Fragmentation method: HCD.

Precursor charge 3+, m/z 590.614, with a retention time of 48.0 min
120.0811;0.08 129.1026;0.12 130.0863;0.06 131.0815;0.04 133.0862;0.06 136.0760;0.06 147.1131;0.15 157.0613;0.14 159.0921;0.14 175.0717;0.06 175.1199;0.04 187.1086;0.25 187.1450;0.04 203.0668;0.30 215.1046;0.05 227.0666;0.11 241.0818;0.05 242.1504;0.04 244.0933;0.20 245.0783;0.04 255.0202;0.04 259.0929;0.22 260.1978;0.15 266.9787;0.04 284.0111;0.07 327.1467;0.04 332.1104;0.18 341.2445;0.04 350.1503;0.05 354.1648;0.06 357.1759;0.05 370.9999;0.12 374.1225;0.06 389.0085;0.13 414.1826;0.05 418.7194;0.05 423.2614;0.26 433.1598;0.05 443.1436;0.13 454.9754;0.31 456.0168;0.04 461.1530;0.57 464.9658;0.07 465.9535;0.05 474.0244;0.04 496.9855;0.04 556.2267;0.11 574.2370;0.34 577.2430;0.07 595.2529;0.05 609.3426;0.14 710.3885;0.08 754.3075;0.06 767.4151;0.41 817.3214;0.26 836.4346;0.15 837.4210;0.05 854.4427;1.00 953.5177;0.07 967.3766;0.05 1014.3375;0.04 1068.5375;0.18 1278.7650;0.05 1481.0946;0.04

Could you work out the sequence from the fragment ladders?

Neutral precursor mass: 1768.820 Da, from m/z 590.614 at charge 3+.

y ladder (C-terminus first), start = water + proton (19.018):
y1 147.1131: +128.0953 = K
y2 260.1978: +113.0847 = L/I
y3 423.2614: +163.0636 = Y
y4 609.3426: +186.0812 = W
y5 710.3885: +101.0459 = T
y6 767.4151: +57.0266 = G
y7 854.4427: +87.0276 = S
y8 953.5177: +99.0750 = V
y9 1068.5375: +115.0198 = D
Gap from the last y ion to MH+: 701.29 = residues left unassigned

b ions read from the N-terminal end; the starting point is a proton (1.007):
b2 203.0668: +202.0595 = a gap, perhaps A + M, or D + S
b3 332.1104: +129.0436 = E
b4 461.1530: +129.0426 = E
b5 574.2370: +113.0840 = L/I
b7 817.3214: +243.0844 = a gap, perhaps D + Q, or E + N, or G + W

Between the cleavages of b 574.2370 and y 1068.5375, by the precursor mass: 128.06 = Q

Reading, N- to C-terminus: (202.0595 Da)EELQDVSGTWYLK (unresolved stretches are given as masses). Mass does not tell L from I, so L stands for either.

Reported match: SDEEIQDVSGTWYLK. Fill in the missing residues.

SD accounts for the 202.0595 gap (calc. 202.059).
Its calculated mass is 1768.816 Da, and the precursor gives 1768.820.

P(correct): 99%
Explained peaks: 147.11 = y1 | 260.20 = y2 | 423.26 = y3 | 609.34 = y4 | 710.39 = y5 | 767.42 = y6 | 854.44 = y7 | 953.52 = y8 | 1068.54 = y9 | 203.07 = b2 | 332.11 = b3 | 461.15 = b4 | 574.24 = b5 | 817.32 = b7 | 129.10 = y1-18 | 130.09 = y1-17 | 836.43 = y7-18 | 837.42 = y7-17 | 418.72 = y7-18^2+ | 443.14 = b4-18 | 556.23 = b5-18 | 175.07 = a2 | 433.16 = a4 | 187.11 = internal VS | 215.10 = internal DV | 227.07 = internal DE-18 | 241.08 = internal EE-18 | 242.15 = internal IQ | 244.09 = internal QD | 245.08 = internal DE | 259.09 = internal EE | 350.15 = internal WY | 357.18 = internal IQD | 374.12 = internal DEE | 136.08 = imm(Y) | 159.09 = imm(W)